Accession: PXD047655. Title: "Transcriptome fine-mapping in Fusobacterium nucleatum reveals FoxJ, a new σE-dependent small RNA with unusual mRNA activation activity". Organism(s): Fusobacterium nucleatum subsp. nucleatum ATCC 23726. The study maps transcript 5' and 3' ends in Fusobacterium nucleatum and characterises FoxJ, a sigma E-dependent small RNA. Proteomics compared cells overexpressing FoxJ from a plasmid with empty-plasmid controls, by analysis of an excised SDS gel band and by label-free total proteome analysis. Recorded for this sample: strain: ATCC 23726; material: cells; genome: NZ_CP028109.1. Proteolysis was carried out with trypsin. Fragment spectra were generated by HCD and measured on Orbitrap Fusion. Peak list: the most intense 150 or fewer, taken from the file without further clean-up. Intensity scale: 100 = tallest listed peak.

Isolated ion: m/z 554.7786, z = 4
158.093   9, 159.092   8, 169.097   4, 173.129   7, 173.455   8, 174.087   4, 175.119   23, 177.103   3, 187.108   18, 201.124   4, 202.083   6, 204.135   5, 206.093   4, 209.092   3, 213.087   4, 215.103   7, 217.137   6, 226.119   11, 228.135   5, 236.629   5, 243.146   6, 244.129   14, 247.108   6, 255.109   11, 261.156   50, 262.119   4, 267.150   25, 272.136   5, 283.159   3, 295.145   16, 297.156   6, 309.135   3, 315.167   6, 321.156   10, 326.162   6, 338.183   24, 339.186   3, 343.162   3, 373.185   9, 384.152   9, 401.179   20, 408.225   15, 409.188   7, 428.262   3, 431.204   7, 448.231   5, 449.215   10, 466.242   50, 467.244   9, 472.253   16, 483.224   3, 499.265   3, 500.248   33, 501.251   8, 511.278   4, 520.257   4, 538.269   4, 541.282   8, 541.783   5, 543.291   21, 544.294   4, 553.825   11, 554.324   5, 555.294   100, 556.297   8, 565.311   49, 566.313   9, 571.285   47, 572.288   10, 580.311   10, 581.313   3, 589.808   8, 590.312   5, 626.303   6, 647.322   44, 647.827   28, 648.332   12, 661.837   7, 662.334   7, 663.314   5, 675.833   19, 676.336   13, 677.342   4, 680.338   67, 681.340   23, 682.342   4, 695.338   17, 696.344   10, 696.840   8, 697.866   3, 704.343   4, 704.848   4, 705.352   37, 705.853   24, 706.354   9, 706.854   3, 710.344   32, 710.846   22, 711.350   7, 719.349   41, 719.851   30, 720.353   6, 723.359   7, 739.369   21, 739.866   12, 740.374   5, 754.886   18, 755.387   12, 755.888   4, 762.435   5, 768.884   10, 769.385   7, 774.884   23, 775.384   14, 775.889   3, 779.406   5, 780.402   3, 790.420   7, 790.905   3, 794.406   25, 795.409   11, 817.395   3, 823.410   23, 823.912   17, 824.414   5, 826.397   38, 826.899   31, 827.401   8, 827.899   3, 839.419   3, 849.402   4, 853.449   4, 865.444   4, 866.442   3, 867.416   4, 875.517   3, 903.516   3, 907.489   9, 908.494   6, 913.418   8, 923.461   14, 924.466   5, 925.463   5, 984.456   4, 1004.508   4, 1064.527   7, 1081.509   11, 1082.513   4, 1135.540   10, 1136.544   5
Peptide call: DREVAPAWRPN[Deamidated]GSVDVQYR (confidence 0.99)
Modified residues: deamidation on N11 | Calculated monoisotopic mass: 2215.0770 Da | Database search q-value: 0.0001 | Protein's organism: Fusobacterium nucleatum | Order not fixed by the main ion series: D1-R2
Labelled peaks: 158.093 = y1-NH3 | 159.092 = immonium W | 169.097 = int. AP | 175.119 = y1 | 187.108 = int. SV | 213.087 = int. PN[Deamidated] | 215.103 = int. VD | 226.119 = int. GSV-H2O | 228.135 = int. VQ | 244.129 = int. GSV | 255.109 = b2-NH3 | 272.136 = b2 | 283.159 = y4++ | 321.156 = y2-NH3 | 326.162 = b6-NH3++ | 338.183 = y2 | 339.186 = y2 isotope | 343.162 = int. DVQ | 373.185 = a3 | 384.152 = b3-NH3 | 401.179 = b3 | 448.231 = y3-H2O | 449.215 = y3-NH3 | 466.242 = y3 | 467.244 = y3 isotope | 472.253 = a4 | 483.224 = b4-NH3 | 500.248 = b4 | 501.251 = b4 isotope | 511.278 = int. PAWR | 541.282 = b9++ | 541.783 = b9++ isotope | 543.291 = a5 | 544.294 = a5 isotope | 565.311 = y4 | 566.313 = y4 isotope | 571.285 = b5 | 572.288 = b5 isotope | 589.808 = b10++ | 590.312 = b10++ isotope | 647.322 = b11++ | 647.827 = b11++ isotope | 648.332 = b11++ 2nd isotope | 663.314 = y5-NH3 | 675.833 = b12++ | 676.336 = b12++ isotope | 680.338 = y5 | 681.340 = y5 isotope | 682.342 = y5 2nd isotope | 710.344 = b13-H2O++ | 710.846 = b13-H2O++ isotope | 711.350 = b13-H2O++ 2nd isotope | 719.349 = b13++ | 719.851 = b13++ isotope | 720.353 = b13++ 2nd isotope | 723.359 = int. PAWRPN[Deamidated] | 739.369 = b7 | 740.374 = b7 isotope | 768.884 = b14++ | 769.385 = b14++ isotope | 774.884 = y13++ | 775.384 = y13++ isotope | 775.889 = y13++ 2nd isotope | 779.406 = y6 | 780.402 = y6 isotope | 817.395 = b15-H2O++ | 823.410 = y14++ | 823.912 = y14++ isotope | 824.414 = y14++ 2nd isotope | 826.397 = b15++ | 826.899 = b15++ isotope | 827.401 = b15++ 2nd isotope | 827.899 = b15++ 3rd isotope | 867.416 = b16-NH3++ | 923.461 = y8 | 924.466 = y8 isotope | 925.463 = b8 | 1064.527 = b9-NH3 | 1135.540 = y10 | 1136.544 = y10 isotope